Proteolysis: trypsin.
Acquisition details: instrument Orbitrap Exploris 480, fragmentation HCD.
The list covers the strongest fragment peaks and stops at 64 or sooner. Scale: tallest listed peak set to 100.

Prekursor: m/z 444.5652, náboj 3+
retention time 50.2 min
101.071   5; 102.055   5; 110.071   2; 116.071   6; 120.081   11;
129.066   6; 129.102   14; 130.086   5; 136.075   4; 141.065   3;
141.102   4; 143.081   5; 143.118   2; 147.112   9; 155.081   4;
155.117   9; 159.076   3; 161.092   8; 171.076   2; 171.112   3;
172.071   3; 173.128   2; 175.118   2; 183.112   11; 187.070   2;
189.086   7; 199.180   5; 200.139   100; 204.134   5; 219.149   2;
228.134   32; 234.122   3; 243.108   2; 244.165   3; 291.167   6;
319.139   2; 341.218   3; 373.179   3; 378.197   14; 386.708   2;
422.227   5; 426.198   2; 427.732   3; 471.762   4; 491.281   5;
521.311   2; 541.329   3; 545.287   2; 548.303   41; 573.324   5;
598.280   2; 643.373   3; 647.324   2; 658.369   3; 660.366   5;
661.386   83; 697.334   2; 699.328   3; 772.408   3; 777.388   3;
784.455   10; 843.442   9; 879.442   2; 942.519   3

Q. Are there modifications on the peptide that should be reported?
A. The answer is no.

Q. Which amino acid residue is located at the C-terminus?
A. Lysine [K].

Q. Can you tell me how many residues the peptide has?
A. Peptide length = 13 residues.

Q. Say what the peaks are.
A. y1 147.112, y5 521.311, y6 658.369, y7 772.408, y7²⁺ 386.708, y8 843.442, y8²⁺ 422.227, y9 942.519, y9²⁺ 471.762, y10²⁺ 545.287, b2 129.066, b3 243.108, y1-H2O 129.102, y1-NH3 130.086, y7-NH3²⁺ 378.197, a2 101.071, immonium H 110.071, immonium F 120.081

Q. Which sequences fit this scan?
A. AGNFVANHFAGVK
Confidence: 99%
Another precursor seems to contribute: NIIGISSGK/2 at m/z 444.76, with y2 204.134, b2 228.134, y3 291.167, b3 341.218, y5 491.281, y6 548.303, y7 661.386